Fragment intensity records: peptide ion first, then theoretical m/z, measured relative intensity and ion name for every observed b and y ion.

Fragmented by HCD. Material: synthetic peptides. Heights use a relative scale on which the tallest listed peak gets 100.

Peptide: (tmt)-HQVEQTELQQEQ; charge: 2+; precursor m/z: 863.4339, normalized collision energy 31
147.0764 44 y1
276.1190 11 y2
367.2291 17 b1
404.1776 13 y3
476.7561 16 b6(2+)
495.2877 26 b2
541.2774 100 b7(2+)
594.3561 27 b3
597.8195 36 b8(2+)
661.8488 32 b9(2+)
723.3987 35 b4
725.8781 30 b10(2+)
790.3993 29 b11(2+)
851.4573 40 b5
952.5049 19 b6
1081.5476 78 b7
1194.6316 60 b8
1322.6902 44 b9
1450.7488 9 b10

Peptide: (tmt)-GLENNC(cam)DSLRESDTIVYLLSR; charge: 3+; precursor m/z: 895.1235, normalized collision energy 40
175.1190 100 y1
262.1510 25 y2
287.1917 38 b1
375.2350 22 y3
400.2757 50 b2
488.3191 23 y4
529.3184 55 b3
643.3613 36 b4
651.3824 36 y5
694.8431 14 b10(2+)
750.4509 36 y6
757.4042 34 b5
802.8804 9 b12(2+)
826.4543 81 y14(2+)
860.3939 97 b13(2+)
863.5349 25 y7
910.9177 76 b14(2+)
917.4348 7 b6
964.5826 92 y8
967.4598 73 b15(2+)
1016.9940 53 b16(2+)
1032.4618 78 b7
1078.0260 13 y18(2+)
1079.6095 19 y9
1098.5256 25 b17(2+)
1119.4938 24 b8
1166.6416 36 y10
1232.5779 13 b9
1295.6842 42 y11

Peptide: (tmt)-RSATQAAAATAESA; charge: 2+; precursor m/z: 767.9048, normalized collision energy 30
177.0870 10 y2
306.1296 3 y3
377.1667 2 y4
386.2713 2 b1
458.2641 11 b7(2+)
478.2144 3 y5
493.7827 22 b8(2+)
529.3012 36 b9(2+)
549.2515 1 y6
579.8251 47 b10(2+)
615.3436 40 b11(2+)
679.8649 100 b12(2+)
723.3809 40 b13(2+)
773.4467 3 b5
844.4838 4 b6
915.5209 7 b7
986.5580 10 b8
1057.5952 12 b9
1158.6428 5 b10
1229.6799 7 b11
1358.7225 4 b12

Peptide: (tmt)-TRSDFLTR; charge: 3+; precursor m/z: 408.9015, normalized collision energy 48
175.1190 100 y1
195.1290 1 y3(2+)
244.1631 25 b2(2+)
276.1666 30 y2
287.6791 7 b3(2+)
331.2179 23 b1
345.1926 64 b4(2+)
389.2507 17 y3
418.7268 2 b5(2+)
487.3190 1 b2
536.3191 16 y4
651.3461 4 y5
689.3780 4 b4
738.3781 5 y6
836.4464 1 b5

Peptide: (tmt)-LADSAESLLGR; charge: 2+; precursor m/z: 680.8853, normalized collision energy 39
175.1190 100 y1
232.1404 30 y2
343.2543 86 b1
345.2245 17 y3
414.2914 28 b2
458.3085 9 y4
529.3184 80 b3
545.3406 49 y5
616.3503 16 b4
687.3875 23 b5
745.4203 7 y7
816.4301 28 b6
832.4523 68 y8
903.4621 34 b7
947.4792 13 y9
1016.5461 13 b8
1018.5164 29 y10
1129.6302 3 b9
1186.6517 5 b10

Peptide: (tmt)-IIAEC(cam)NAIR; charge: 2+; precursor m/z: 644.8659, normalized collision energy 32
175.1190 92 y1
343.2543 74 b1
456.3383 43 b2
527.3754 17 b3
633.3137 30 y5
656.4180 42 b4
762.3563 14 y6
816.4487 14 b5
833.3934 53 y7
930.4916 36 b6
946.4775 100 y8
1001.5287 60 b7
1114.6128 30 b8

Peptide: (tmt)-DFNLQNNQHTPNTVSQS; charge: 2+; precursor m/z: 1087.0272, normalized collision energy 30
234.1084 3 y2
321.1405 8 y3
345.1971 24 b1
492.2656 8 b2
521.2566 3 y5
606.3085 19 b3
670.8309 38 b9(2+)
719.3926 22 b4
721.3547 92 b10(2+)
732.3522 100 y7
769.8811 3 b11(2+)
826.9026 24 b12(2+)
833.4000 24 y8
847.4511 30 b5
877.4264 22 b13(2+)
926.9606 38 b14(2+)
961.4941 38 b6
970.4589 27 y9
1034.5059 24 b16(2+)
1075.5370 22 b7
1098.5175 3 y10
1203.5956 35 b8
1212.5603 3 y11
1326.6033 5 y12
1340.6544 35 b9
1441.7021 46 b10

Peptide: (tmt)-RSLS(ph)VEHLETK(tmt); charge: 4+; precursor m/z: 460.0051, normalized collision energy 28
237.1553 2 b2(2+)
239.1653 5 y2(2+)
293.6974 2 b3(2+)
360.2287 6 y4(2+)
373.5234 28 b7(3+)
376.2757 38 y1
411.2181 12 b8(3+)
428.7581 4 y5(2+)
454.2323 51 b9(3+)
477.3234 100 y2
487.9149 5 b10(3+)
491.2520 19 b6(2+)
542.8137 5 y7(2+)
559.7815 95 b7(2+)
606.3660 63 y3
616.3235 8 b8(2+)
719.4501 7 y4

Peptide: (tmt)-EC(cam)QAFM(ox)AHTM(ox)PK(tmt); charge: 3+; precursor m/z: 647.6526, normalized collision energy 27
359.2128 3 b1
361.2094 3 y4(2+)
376.2757 3 y1
429.7389 14 y5(2+)
465.2574 5 y6(2+)
473.3285 34 y2
538.7751 1 y7(2+)
610.7731 25 b8(2+)
612.3093 3 y8(2+)
647.8279 100 y9(2+)
661.2970 25 b9(2+)
718.3391 6 b4
721.4116 18 y4
734.8147 17 b10(2+)
791.8725 3 y11(2+)
858.4705 2 y5
865.4075 4 b5
1012.4429 2 b6
1083.4801 6 b7
1220.5389 1 b8

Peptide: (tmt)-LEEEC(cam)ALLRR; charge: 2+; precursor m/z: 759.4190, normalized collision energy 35
175.1190 100 y1
331.2201 2 y2
343.2543 15 b1
394.7316 1 y6(2+)
444.3041 4 y3
472.2969 15 b2
523.7742 2 y8(2+)
601.3395 11 b3
628.4253 2 y5
672.3632 18 b9(2+)
730.3821 17 b4
788.4559 5 y6
890.4127 10 b5
917.4985 4 y7
961.4498 18 b6
1046.5411 5 y8
1074.5339 16 b7
1187.6179 7 b8
1343.7190 13 b9

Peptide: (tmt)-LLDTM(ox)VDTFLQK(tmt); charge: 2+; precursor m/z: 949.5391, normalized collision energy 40
343.2543 89 b1
376.2757 58 y1
456.3383 37 b2
504.3343 42 y2
571.3653 100 b3
617.4184 29 y3
672.4130 29 b4
764.4868 23 y4
819.4484 7 b5
865.5345 26 y5
918.5168 6 b6
980.5614 13 y6
1033.5437 2 b7
1079.6299 6 y7
1134.5914 2 b8

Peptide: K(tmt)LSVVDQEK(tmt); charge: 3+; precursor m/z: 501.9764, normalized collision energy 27
317.1921 11 y3(2+)
329.2285 11 b4(2+)
374.7056 13 y4(2+)
376.2757 85 y1
378.7627 13 b5(2+)
424.2398 6 y5(2+)
471.3492 19 b2
473.7740 6 y6(2+)
505.3183 68 y2
558.3813 49 b3
564.8267 6 b8(2+)
633.3769 32 y3
657.4497 100 b4
748.4039 68 y4
756.5181 26 b5
847.4723 17 y5
871.5450 13 b6

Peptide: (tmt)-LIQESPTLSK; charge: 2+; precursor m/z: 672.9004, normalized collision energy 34
147.1128 27 y1
234.1448 80 y2
343.2543 21 b1
347.2289 30 y3
456.3383 7 b2
545.3293 24 y5
584.3969 26 b3
632.3614 8 y6
713.4395 51 b4
800.4716 100 b5
998.5720 68 b7
1111.6560 27 b8
1198.6881 9 b9

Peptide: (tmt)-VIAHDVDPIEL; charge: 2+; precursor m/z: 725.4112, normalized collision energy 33
261.1445 2 y2
329.2386 2 b1
374.2286 1 y3
383.2265 24 b5(2+)
432.7607 8 b6(2+)
442.3227 4 b2
471.2813 12 y4
490.2741 100 b7(2+)
513.3598 7 b3
538.8005 39 b8(2+)
595.3425 12 b9(2+)
650.4187 4 b4
659.8638 14 b10(2+)
765.4457 11 b5
864.5141 8 b6
979.5410 32 b7
1189.6779 1 b9